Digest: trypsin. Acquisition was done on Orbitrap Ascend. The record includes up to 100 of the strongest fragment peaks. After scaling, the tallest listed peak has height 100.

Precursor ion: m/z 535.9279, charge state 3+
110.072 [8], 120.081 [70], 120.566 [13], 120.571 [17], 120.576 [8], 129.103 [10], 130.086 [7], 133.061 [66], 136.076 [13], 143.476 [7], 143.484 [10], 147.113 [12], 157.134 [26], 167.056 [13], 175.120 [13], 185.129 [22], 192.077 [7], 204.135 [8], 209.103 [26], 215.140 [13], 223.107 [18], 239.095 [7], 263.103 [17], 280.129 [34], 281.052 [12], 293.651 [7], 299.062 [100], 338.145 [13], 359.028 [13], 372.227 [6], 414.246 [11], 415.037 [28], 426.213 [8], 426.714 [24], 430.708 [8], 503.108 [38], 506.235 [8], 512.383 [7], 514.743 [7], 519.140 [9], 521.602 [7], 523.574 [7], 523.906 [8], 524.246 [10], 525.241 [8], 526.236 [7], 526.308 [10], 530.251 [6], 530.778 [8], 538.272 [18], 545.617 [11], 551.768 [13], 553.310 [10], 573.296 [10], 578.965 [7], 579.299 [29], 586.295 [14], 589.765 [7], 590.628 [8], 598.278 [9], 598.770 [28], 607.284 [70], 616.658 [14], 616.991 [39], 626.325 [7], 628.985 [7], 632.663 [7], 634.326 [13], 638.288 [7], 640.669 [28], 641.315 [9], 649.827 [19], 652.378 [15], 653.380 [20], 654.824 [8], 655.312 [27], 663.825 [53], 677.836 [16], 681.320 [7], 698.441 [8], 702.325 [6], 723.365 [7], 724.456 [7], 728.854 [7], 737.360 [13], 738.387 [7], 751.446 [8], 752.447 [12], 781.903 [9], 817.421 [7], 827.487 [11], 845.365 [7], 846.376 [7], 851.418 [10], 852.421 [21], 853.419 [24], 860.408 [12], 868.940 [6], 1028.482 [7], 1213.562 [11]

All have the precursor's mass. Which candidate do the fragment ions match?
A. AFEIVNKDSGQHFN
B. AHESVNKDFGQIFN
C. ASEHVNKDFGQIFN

Answer B: AHESVNKDFGQIFN. Matched b and y ions by option: 4 for A, 12 for B and 10 for C.

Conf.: 0.99
Assigned peaks:
110.072	H immonium
120.081	F immonium
133.061	y1+
209.103	b2+
263.103	y2-NH3+
280.129	y2+
338.145	b3+
506.235	b5-H2O+
514.743	b9++
524.246	b5+
530.251	p-NH3+++
598.278	b11-H2O++
598.770	b11-NH3++
607.284	b11++
638.288	b6+
654.824	b12-H2O++
655.312	b12-NH3++
663.825	b12++
737.360	b13++
1028.482	b9+
1213.562	b11+